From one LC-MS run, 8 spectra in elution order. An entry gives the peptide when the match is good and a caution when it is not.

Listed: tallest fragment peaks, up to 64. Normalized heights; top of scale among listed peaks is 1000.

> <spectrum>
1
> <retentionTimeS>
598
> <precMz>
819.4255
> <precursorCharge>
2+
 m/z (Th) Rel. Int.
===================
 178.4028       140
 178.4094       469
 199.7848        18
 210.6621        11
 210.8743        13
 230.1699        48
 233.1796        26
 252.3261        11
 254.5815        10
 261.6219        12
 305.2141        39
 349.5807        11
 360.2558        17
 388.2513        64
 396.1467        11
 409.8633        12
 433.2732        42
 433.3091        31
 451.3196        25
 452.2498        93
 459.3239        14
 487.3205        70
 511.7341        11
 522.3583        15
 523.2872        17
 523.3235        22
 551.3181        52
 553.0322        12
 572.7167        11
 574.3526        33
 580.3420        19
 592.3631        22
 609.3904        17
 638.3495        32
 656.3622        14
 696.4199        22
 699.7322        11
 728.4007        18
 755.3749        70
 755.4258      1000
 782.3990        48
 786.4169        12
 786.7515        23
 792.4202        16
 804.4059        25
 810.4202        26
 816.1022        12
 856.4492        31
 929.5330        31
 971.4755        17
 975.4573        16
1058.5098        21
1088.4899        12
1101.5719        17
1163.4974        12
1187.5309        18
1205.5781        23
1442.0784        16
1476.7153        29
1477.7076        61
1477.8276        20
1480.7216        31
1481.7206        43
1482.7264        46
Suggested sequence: [TMTpro]-QFSDC[Carbamidomethyl]SSAK[TMTpro]
Est. probability: 0.90
Annotated peaks:
  305.2141 cleaved tag
  433.2732 b1
  433.3091 y1-H2O
  451.3196 y1
  522.3583 y2
  580.3420 b2
  592.3631 y3-NH3
  609.3904 y3
  696.4199 y4
  782.3990 b4
  810.4202 precursor-H2O²⁺
  856.4492 y5
  971.4755 y6
  1058.5098 y7
  1187.5309 b8
  1205.5781 y8

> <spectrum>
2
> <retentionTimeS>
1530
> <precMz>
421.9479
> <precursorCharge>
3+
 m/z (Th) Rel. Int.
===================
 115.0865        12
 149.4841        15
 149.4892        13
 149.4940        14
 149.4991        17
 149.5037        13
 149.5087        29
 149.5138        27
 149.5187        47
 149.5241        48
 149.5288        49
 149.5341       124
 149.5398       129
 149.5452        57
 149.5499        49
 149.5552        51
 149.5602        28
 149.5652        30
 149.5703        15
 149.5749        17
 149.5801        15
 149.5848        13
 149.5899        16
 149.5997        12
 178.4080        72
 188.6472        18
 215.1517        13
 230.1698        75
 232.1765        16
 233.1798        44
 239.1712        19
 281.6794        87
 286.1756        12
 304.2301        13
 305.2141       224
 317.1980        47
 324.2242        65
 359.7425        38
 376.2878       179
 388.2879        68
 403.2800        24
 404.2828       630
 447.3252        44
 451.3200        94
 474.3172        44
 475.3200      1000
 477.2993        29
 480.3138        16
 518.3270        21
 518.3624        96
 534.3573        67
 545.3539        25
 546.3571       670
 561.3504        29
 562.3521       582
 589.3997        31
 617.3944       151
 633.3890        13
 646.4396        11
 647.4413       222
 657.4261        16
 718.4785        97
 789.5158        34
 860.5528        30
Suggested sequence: [TMTpro]-VAAALT[Dehydrated]K[TMTpro]
Est. probability: 0.90
Annotated peaks:
  305.2141 cleaved tag
  324.2242 y3²⁺
  359.7425 y4²⁺
  376.2878 a1
  404.2828 b1
  447.3252 a2
  451.3200 y1
  475.3200 b2
  518.3624 a3
  534.3573 y2
  546.3571 b3
  589.3997 a4
  617.3944 b4
  647.4413 y3
  718.4785 y4
  789.5158 y5
  860.5528 y6

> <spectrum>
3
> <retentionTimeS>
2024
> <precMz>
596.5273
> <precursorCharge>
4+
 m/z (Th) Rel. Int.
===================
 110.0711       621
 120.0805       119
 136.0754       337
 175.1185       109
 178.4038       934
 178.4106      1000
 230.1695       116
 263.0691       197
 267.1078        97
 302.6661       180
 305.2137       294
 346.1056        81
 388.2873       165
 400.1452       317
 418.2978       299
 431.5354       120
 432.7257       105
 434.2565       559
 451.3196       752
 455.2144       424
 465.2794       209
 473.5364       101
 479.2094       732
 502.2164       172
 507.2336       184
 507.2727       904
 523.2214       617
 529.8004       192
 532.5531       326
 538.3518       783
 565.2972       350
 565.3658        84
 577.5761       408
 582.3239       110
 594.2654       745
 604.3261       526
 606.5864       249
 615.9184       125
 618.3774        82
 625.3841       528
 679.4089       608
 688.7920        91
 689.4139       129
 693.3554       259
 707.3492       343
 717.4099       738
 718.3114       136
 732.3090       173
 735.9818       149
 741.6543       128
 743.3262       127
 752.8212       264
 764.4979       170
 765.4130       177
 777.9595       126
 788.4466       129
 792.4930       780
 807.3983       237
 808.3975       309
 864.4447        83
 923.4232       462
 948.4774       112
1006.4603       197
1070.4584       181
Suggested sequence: [TMTpro]-EMQNLSFQDC[Carbamidomethyl]YSSK[TMTpro], carrying a calcium ion in place of two protons (+37.947 Da) at an undetermined site
Est. probability: 0.90
Annotated peaks:
  120.0805 imm. F
  136.0754 imm. Y
  305.2137 cleaved tag
  434.2565 b1
  451.3196 y1
  538.3518 y2
  565.2972 b2
  625.3841 y3
  688.7920 y8²⁺
  693.3554 b3
  732.3090 y9²⁺
  788.4466 y4
  807.3983 b4
  948.4774 y5

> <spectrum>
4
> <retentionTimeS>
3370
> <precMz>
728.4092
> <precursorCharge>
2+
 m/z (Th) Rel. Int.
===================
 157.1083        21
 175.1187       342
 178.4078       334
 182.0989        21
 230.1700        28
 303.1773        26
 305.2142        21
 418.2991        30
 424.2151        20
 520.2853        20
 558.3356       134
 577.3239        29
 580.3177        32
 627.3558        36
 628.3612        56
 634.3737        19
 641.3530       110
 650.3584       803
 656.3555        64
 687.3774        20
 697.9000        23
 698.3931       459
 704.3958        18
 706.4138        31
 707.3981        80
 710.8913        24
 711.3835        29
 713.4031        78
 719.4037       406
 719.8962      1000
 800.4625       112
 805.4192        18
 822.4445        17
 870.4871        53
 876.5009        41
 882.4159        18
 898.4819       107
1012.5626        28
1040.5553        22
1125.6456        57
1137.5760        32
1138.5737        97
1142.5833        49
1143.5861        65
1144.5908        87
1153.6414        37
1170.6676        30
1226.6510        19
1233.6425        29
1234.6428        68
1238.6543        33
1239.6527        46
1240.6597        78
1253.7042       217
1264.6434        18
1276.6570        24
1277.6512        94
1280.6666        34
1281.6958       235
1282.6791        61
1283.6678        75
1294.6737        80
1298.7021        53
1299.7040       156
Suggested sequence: [TMTpro]-LSELEAALQR plus a sodium ion in place of a proton (+21.982 Da), site not determined
Est. probability: 0.90
Annotated peaks:
  157.1083 y1-H2O
  175.1187 y1
  303.1773 y2
  305.2142 cleaved tag
  418.2991 b1
  558.3356 y5
  628.3612 a3
  656.3555 b3
  687.3774 y6
  719.4037 precursor-H2O²⁺
  719.8962 precursor-NH3²⁺
  800.4625 y7
  870.4871 a5
  898.4819 b5
  1012.5626 a7
  1040.5553 b7
  1125.6456 a8
  1153.6414 b8
  1253.7042 a9
  1281.6958 b9

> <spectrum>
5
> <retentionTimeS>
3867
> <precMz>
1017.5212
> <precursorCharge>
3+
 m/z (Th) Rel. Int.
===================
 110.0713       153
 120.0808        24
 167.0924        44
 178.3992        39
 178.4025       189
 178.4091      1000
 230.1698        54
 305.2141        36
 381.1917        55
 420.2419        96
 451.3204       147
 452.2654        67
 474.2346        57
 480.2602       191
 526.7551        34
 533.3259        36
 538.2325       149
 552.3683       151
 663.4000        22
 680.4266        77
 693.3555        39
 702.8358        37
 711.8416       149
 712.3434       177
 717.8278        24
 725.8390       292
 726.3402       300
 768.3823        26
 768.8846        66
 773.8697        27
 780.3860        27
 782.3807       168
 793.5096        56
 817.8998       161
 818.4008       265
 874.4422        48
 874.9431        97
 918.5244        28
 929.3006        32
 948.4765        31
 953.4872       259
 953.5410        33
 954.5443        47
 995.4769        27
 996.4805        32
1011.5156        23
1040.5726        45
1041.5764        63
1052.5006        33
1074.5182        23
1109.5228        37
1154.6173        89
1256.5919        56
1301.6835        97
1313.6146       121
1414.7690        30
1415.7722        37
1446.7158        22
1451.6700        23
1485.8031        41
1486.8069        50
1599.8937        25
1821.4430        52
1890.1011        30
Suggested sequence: [TMTpro]-DLC[Carbamidomethyl]STNGGFGHLAIFNSC[Carbamidomethyl]LQTK[TMTpro] selected as M+2
Est. probability: 0.99
Annotated peaks:
  110.0713 imm. H
  120.0808 imm. F
  305.2141 cleaved tag
  420.2419 b1
  451.3204 y1
  533.3259 b2
  552.3683 y2
  663.4000 y3-NH3
  680.4266 y3
  693.3555 b3
  725.8390 b11²⁺
  726.3402 b11²⁺+i
  773.8697 b12-NH3²⁺
  780.3860 b4
  782.3807 b12²⁺
  793.5096 y4
  817.8998 b13²⁺
  818.4008 b13²⁺+i
  874.4422 b14²⁺
  874.9431 b14²⁺+i
  953.5410 y5
  954.5443 y5+i
  995.4769 b6
  996.4805 b16-NH3²⁺
  1040.5726 y6
  1041.5764 y6+i
  1052.5006 b7
  1109.5228 b8
  1154.6173 y7
  1256.5919 b9
  1301.6835 y8
  1313.6146 b10
  1414.7690 y9
  1415.7722 y9+i
  1485.8031 y10
  1486.8069 y10+i

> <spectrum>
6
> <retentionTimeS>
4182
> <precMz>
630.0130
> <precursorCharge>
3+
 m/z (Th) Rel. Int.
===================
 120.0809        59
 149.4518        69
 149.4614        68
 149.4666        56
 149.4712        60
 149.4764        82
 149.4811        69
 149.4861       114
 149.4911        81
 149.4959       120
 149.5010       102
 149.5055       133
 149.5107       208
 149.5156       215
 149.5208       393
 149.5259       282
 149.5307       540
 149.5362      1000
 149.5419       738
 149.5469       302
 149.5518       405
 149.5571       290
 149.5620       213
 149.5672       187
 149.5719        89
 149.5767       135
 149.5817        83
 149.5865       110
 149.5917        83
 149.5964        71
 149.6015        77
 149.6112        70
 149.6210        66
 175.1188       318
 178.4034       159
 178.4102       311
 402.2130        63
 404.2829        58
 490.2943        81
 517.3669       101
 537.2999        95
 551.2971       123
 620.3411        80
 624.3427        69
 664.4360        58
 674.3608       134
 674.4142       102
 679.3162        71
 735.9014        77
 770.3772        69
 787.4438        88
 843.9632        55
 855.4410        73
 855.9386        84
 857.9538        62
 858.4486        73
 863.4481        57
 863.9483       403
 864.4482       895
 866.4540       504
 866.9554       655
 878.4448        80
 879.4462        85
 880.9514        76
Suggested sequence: not identified

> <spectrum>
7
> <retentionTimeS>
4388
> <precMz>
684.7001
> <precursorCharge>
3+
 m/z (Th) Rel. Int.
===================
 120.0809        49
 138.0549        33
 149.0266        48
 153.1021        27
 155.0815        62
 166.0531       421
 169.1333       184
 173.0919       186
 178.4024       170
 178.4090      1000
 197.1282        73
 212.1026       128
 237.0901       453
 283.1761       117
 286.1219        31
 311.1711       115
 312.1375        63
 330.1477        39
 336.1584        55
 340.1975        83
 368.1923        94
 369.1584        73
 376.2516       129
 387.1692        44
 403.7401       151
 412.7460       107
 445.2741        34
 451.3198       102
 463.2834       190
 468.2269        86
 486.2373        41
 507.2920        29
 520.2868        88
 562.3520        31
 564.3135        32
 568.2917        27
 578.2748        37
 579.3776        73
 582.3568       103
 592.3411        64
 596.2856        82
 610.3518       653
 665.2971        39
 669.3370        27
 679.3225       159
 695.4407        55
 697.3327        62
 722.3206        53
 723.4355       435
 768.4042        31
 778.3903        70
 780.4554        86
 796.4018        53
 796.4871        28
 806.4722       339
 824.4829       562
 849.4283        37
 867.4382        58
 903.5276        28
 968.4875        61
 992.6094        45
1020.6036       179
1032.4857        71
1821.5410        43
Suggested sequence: [TMTpro]-ASFITPVPGGVGPMTVAM[Oxidation]
Est. probability: 0.99
Annotated peaks:
  120.0809 imm. F
  155.0815 int. PG
  166.0531 y1
  169.1333 int. PV-CO
  173.0919 y2-CH4SO
  197.1282 int. PV
  212.1026 int. PGG
  237.0901 y2
  286.1219 int. GPM
  311.1711 int. VPGG
  312.1375 int. PMT-H2O
  330.1477 int. PMT
  336.1584 y3
  368.1923 int. PGGVG
  376.2516 b1
  387.1692 int. GPMT
  445.2741 b2-H2O
  463.2834 b2
  507.2920 int. PVPGGV
  582.3568 a3
  592.3411 b3-H2O
  610.3518 b3
  665.2971 y6
  695.4407 a4
  722.3206 y7
  723.4355 b4
  796.4871 a5
  806.4722 b5-H2O
  824.4829 b5
  903.5276 b6-H2O
  968.4875 y11-CH4SO
  992.6094 a7
  1020.6036 b7
  1032.4857 y11

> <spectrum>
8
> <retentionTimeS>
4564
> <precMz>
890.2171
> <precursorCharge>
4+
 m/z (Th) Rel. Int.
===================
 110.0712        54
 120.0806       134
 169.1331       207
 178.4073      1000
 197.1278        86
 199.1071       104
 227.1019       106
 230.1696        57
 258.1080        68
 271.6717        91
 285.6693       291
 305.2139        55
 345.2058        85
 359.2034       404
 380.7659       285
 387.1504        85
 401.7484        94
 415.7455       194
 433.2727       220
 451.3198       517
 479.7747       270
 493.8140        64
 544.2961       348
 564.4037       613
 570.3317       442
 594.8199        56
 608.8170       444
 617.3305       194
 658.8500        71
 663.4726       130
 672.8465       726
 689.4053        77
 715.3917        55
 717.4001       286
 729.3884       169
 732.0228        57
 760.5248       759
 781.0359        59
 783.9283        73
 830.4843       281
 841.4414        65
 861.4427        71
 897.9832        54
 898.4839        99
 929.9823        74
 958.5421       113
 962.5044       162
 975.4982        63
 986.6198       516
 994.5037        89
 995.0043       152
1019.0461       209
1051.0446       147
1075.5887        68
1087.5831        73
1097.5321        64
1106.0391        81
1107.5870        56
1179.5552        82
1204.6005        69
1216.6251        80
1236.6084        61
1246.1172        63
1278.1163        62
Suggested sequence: [TMTpro]-QHFIQEEQILEIDC[Carbamidomethyl]TM[Oxidation]LTPEPVLK[TMTpro], carrying a sodium ion in place of a proton (+21.982 Da) at an undetermined site
Est. probability: 0.90
Annotated peaks:
  110.0712 imm. H
  120.0806 imm. F
  169.1331 int. PV-CO
  197.1278 int. PV
  199.1071 int. TP
  227.1019 int. PE
  258.1080 int. QE
  285.6693 b2²⁺
  305.2139 cleaved tag
  359.2034 b3²⁺
  380.7659 y4²⁺
  387.1504 int. QEE
  415.7455 b4²⁺
  433.2727 b1
  451.3198 y1
  479.7747 b5²⁺
  493.8140 y6²⁺
  544.2961 b6²⁺
  564.4037 y2
  570.3317 b2
  608.8170 b7²⁺
  663.4726 y3
  672.8465 b8²⁺
  689.4053 a3
  717.4001 b3
  729.3884 b9²⁺
  760.5248 y4
  830.4843 b4
  841.4414 b11-H2O²⁺
  897.9832 b12-H2O²⁺
  898.4839 b12-NH3²⁺
  929.9823 y13²⁺
  958.5421 b5
  962.5044 y14-CH4SO²⁺
  975.4982 b13²⁺
  986.6198 y6
  994.5037 y14²⁺
  995.0043 y14²⁺+i
  1019.0461 y15-CH4SO²⁺
  1051.0446 y15²⁺
  1075.5887 y16-CH4SO²⁺
  1087.5831 b6
  1097.5321 b15-NH3²⁺
  1106.0391 b15²⁺
  1107.5870 y16²⁺
  1179.5552 b16²⁺
  1216.6251 b7
  1278.1163 b18-NH3²⁺

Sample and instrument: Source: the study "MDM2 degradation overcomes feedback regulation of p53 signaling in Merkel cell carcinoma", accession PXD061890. The sample was sourced from Homo sapiens. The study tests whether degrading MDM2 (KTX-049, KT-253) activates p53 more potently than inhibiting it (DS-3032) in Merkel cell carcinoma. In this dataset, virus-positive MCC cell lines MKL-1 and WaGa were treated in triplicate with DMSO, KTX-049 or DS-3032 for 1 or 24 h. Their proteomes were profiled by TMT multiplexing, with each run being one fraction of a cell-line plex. Enzyme used for proteolysis: trypsin. The measurements used Orbitrap Fusion Lumos as the mass spectrometer and HCD for fragmentation.